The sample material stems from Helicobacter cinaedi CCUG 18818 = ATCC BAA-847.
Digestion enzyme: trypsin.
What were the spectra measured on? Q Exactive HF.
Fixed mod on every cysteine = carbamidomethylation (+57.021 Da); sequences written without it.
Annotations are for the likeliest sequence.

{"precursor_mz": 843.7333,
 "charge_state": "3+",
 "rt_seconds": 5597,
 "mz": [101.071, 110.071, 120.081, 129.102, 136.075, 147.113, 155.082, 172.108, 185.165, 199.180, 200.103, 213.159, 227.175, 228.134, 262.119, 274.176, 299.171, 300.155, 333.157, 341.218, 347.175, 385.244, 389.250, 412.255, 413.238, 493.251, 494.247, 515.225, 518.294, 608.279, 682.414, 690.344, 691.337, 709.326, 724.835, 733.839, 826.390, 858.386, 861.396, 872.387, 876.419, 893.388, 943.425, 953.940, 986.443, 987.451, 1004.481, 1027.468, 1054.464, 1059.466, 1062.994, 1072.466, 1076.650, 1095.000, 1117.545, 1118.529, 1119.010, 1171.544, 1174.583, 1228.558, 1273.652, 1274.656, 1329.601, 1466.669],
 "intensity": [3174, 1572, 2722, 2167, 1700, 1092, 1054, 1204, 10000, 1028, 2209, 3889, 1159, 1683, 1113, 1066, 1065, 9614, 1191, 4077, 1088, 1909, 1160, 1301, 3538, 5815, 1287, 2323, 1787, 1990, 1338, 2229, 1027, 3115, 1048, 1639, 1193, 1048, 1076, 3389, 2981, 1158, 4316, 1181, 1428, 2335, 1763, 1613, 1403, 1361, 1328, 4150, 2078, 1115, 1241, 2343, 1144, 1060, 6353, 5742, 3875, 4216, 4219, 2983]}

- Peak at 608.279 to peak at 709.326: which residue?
  That is a gap of 101.047, so it matches threonine (T) (residue mass 101.048).

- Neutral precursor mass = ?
  2528.178 Da; that is (m/z − 1.00728) times 3.

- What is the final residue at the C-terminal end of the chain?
  Arginine (R).

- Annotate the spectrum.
  * 185.165 = a2
* 300.155 = internal VEA
* 493.251 = y4
* 1228.558 = y11
* 943.425 = y8
* 1329.601 = y12
* 1072.466 = y9
* 341.218 = b3
* 213.159 = b2
* 872.387 = y7
* 101.071 = imm Q
* 709.326 = y6
* 1466.669 = y13
* 120.081 = imm F
* 200.103 = internal QA
* 608.279 = y5
* 136.075 = imm Y
* 228.134 = internal VQ
* 733.839 = y13++
* 1027.468 = y19-CH4SO++
* 110.071 = imm H
* 1054.464 = y9-H2O
* 1059.466 = y19++
* 412.255 = b4
* 172.108 = internal QA-CO
* 333.157 = internal AFN
* 893.388 = y16++
* 262.119 = internal FN
* 861.396 = y16-CH4SO++
* 299.171 = internal VQA
* 1171.544 = y10
* 724.835 = y13-H2O++

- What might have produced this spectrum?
  LVQAFNAATM[Oxidation]HTGVEAYTDNFGR
How sure: firm

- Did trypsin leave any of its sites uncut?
  No missed cleavages.

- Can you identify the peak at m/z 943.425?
  The ion observed at m/z 943.425 is y8. It represents the last 8 residues (AYTDNFGR), charge 1+.

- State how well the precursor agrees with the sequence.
  theoretical_mz=843.7324; error=+1.0 ppm.

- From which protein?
  Flagellin (flaA_1, A0AAI8MLL7), residues 274 to 296.